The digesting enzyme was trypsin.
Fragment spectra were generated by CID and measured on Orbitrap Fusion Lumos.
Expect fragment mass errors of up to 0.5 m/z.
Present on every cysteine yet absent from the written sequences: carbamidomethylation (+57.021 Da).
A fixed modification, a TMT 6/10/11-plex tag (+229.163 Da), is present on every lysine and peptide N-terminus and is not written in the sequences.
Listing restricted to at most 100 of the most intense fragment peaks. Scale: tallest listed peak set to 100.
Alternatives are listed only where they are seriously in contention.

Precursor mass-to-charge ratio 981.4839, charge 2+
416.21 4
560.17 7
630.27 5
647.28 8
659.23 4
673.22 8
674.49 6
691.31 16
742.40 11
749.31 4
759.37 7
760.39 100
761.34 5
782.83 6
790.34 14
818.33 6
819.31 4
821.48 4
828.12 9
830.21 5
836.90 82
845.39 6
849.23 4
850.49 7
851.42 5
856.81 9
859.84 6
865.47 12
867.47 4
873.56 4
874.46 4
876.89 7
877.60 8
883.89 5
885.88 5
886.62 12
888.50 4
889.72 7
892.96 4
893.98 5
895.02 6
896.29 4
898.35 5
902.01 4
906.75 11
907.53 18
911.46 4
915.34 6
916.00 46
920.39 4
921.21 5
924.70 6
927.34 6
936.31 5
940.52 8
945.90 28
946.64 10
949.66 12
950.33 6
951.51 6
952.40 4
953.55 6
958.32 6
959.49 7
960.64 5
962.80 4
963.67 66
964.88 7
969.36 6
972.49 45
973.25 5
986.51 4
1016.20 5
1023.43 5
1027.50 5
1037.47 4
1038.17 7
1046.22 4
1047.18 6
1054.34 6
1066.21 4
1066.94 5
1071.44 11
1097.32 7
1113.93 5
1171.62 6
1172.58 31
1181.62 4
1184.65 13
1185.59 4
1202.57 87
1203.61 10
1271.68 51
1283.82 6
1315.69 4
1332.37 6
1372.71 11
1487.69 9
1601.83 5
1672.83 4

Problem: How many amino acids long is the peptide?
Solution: The peptide is 17 residues long.

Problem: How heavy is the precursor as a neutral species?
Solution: The neutral mass is 1960.953 Da, from (m/z − 1.00728) × 2.

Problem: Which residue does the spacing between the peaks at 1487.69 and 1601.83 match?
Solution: They sit 114.14 apart, and that matches asparagine (N) (residue mass 114.04).

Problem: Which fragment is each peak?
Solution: 691.31 y7; 790.34 y8; 1202.57 y11; 1315.69 y12; 416.21 b2; 647.28 b5; 760.39 b6; 986.51 b8; 1172.58 b9; 1271.68 b10; 1372.71 b11; 1487.69 b12; 1601.83 b13; 1672.83 b14; 673.22 y7-H2O; 959.49 y9-NH3; 1184.65 y11-H2O; 742.40 b6-H2O; 972.49 p-H2O++; 761.34 b6 isotope; 960.64 y9-NH3 isotope; 1203.61 y11 isotope

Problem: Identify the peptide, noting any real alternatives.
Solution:
#1 ADGSSLPEWVTDNAGTL: 99%

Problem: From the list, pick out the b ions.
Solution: b2, b5, b6, b8, b9, b10, b11, b12, b13 and b14.